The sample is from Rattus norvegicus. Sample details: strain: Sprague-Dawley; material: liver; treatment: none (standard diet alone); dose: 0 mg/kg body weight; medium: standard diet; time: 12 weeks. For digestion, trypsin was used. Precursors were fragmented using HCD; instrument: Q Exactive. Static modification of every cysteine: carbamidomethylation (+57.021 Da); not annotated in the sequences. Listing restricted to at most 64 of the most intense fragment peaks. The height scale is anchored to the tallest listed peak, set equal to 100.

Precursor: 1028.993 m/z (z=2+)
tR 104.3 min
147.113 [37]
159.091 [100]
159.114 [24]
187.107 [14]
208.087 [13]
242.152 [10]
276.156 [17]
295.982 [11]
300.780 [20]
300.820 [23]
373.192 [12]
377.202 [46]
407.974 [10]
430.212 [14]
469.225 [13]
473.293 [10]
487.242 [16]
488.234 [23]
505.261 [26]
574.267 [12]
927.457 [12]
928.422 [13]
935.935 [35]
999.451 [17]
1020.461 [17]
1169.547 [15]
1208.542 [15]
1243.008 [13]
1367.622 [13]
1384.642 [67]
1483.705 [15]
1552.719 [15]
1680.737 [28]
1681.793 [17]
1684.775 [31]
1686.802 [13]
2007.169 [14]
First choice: unidentified